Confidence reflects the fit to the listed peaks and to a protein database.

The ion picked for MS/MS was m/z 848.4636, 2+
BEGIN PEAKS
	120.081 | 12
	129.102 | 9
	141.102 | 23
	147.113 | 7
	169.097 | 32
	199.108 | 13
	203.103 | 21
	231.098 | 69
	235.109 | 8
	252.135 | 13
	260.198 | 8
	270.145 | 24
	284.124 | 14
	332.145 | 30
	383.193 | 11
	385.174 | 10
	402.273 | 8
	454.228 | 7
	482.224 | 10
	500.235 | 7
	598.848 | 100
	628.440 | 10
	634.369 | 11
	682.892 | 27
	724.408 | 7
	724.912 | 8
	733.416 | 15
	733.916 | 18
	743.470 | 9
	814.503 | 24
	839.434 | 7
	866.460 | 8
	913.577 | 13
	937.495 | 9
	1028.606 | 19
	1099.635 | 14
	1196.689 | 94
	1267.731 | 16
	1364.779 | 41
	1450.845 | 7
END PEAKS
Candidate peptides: {"TEATPPADVADLLAALK": "secure"}
Modified residues: none
Theoretical neutral mass: 1694.9091 Da
Precursor error: +2.1 ppm
Intensity explained: 78%
Backbone bonds with an ion: 11 of 16
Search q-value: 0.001
Protein match: Chaperone protein HtpG (htpG, A0ABX6EJZ7)
Location: 549-565
Order not shown by the fragments: T1-E2, A3-P5
Ions assigned: 129.102: y1-H2O; 141.102: int PA-CO; 147.113: y1; 169.097: int PA; 199.108: int TP; 203.103: a2; 231.098: b2; 252.135: int ATP-H2O; 260.198: y2; 270.145: int ATP; 284.124: b3-H2O; 383.193: int PADV; 385.174: b4-H2O; 402.273: y4; 454.228: int PADVA; 482.224: b5-H2O; 500.235: b5; 598.848: y12++; 628.440: y6; 724.408: y15-H2O++; 724.912: y15-H2O++ M+1; 733.416: y15++; 733.916: y15++ M+1; 743.470: y7; 814.503: y8; 913.577: y9; 1028.606: y10; 1099.635: y11; 1196.689: y12

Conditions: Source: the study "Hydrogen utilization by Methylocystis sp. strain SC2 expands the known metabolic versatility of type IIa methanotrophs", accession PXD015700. The sample analysed here came from Methylocystis hydrogenophila. The study tests whether the type IIa methanotroph Methylocystis sp. strain SC2 can use hydrogen together with methane to raise biomass and protein yield. Cultures were grown at different CH4/O2 ratios with or without added H2, and their proteomes were compared by label-free proteomics. The sample: strain: SC2; material: cells. Digestion of the proteins employed trypsin. Data were collected on Q Exactive.